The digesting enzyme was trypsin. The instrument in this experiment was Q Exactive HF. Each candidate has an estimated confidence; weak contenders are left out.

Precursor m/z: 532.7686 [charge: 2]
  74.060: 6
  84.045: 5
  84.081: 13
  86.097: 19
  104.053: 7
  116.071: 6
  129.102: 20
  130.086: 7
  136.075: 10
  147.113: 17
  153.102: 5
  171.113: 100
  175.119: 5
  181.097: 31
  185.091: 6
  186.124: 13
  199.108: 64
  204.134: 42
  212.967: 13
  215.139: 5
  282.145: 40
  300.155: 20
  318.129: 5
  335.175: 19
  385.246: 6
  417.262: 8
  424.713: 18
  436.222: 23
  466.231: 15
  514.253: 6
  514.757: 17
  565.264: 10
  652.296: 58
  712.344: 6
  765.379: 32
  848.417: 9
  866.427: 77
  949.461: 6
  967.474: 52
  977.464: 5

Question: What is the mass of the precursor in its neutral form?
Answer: It is 1063.523 Da, since (m/z − 1.00728) × 2 gives that value.

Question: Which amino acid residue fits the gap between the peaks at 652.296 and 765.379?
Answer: For a gap of 113.083, the match is leucine or isoleucine (L/I), with residue mass 113.084.

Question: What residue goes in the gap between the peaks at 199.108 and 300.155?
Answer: Observed difference: 101.047. Matching residue: threonine (T). Residue mass: 101.048.

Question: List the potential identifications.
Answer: PTTLSETMGK
P(correct): 99%
Other contenders: none in contention

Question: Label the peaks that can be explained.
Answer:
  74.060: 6 immonium T
  84.045: 5 immonium E-H2O
  84.081: 13 immonium K-NH3
  86.097: 19 immonium L/I
  104.053: 7 immonium M
  116.071: 6 unassigned
  129.102: 20 y1-H2O
  130.086: 7 y1-NH3
  136.075: 10 unassigned
  147.113: 17 y1
  153.102: 5 unassigned
  171.113: 100 a2
  175.119: 5 unassigned
  181.097: 31 b2-H2O
  185.091: 6 unassigned
  186.124: 13 y2-H2O
  199.108: 64 b2
  204.134: 42 y2
  212.967: 13 unassigned
  215.139: 5 int TL
  282.145: 40 b3-H2O
  300.155: 20 b3
  318.129: 5 int SET
  335.175: 19 y3
  385.246: 6 unassigned
  417.262: 8 unassigned
  424.713: 18 y8-H2O^2
  436.222: 23 y4
  466.231: 15 unassigned
  514.253: 6 unassigned
  514.757: 17 unassigned
  565.264: 10 y5
  652.296: 58 y6
  712.344: 6 b7-H2O
  765.379: 32 y7
  848.417: 9 y8-H2O
  866.427: 77 y8
  949.461: 6 y9-H2O
  967.474: 52 y9
  977.464: 5 unassigned